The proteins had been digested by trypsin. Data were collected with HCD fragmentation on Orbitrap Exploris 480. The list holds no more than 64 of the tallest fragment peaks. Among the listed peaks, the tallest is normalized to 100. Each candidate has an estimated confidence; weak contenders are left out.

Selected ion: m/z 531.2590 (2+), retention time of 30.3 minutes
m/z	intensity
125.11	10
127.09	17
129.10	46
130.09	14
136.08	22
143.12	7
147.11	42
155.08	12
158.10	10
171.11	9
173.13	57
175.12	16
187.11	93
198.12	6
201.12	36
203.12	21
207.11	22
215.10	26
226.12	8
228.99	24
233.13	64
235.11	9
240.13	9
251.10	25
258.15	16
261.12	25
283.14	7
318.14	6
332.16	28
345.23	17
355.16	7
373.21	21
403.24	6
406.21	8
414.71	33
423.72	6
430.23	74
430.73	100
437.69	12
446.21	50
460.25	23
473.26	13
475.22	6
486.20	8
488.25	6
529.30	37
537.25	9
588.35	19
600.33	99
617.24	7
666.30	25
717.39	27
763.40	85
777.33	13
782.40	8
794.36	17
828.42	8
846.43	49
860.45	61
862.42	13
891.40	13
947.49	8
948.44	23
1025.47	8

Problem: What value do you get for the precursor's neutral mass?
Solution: The neutral mass is 1060.503 Da, from (m/z − 1.00728) × 2.

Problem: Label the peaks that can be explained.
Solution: 129.10: y1-H2O; 130.09: y1-NH3; 143.12: a2; 147.11: y1; 171.11: b2; 258.15: y2-NH3; 406.21: y3; 437.69: y7-NH3(2+); 446.21: y7(2+); 537.25: y4; 666.30: y5; 777.33: y6-NH3; 794.36: y6; 891.40: y7; 948.44: y8

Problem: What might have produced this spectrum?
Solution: LGPQEMMQK (very high)

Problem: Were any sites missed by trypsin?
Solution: No, none.